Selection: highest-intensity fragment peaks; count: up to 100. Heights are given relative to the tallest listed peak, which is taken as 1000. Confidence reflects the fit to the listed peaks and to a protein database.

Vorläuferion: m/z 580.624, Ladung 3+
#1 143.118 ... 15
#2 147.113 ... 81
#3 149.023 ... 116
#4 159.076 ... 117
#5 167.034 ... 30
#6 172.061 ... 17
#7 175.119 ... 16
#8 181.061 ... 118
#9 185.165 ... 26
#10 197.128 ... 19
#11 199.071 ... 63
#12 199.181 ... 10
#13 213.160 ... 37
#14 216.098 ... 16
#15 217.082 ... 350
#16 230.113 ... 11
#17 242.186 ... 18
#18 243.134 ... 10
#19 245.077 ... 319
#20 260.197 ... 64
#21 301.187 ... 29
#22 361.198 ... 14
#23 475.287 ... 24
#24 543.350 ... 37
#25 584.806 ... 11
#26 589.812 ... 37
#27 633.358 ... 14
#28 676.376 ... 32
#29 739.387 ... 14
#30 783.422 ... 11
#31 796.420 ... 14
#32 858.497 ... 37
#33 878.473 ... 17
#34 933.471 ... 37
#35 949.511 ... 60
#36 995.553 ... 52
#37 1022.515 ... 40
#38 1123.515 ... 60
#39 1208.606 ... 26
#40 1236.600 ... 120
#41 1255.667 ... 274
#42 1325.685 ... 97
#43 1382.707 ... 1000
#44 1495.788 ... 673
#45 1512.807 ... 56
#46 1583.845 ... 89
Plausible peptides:
1) DELGFRPEYSASQLK | 0.99
Molecular formula: C77H118N20O26
Calculated mass: 1738.8526 Da
Explained intensity: 67%
Cleavages seen: 10 of 14
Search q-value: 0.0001
Source protein: Poly [ADP-ribose] polymerase 1 (Parp1, P11103)
Protein positions: 168-182
Organism: Mus musculus
Measured neutral mass: 1738.850 Da
Order not fixed by the main ion series: D1-E2, P7-E8, S10-A11, S12-Q13
Fragment matches: 147.113 = y1, 159.076 = internal-SA, 216.098 = internal-SQ, 217.082 = a2, 242.186 = y2-H2O, 243.134 = internal-EL, 245.077 = b2, 260.197 = y2, 361.198 = internal-GFR, 475.287 = y4, 589.812 = y10(2+), 633.358 = y6, 739.387 = y13-H2O(2+), 796.420 = y7, 1022.515 = y9, 1325.685 = y11, 1382.707 = y12, 1495.788 = y13

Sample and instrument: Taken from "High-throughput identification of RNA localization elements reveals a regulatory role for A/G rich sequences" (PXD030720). The sample was prepared from Mus musculus. Conditions of this sample: material: RNA pull-down eluate from differentiated neuronal cell lysate; extract: desthiobiotinylated RNA affinity purification. Enzymatic digestion was performed using trypsin. MS instrument: Q Exactive HF. Fragment peaks have been charge-reduced to 1+ wherever their charge could be determined.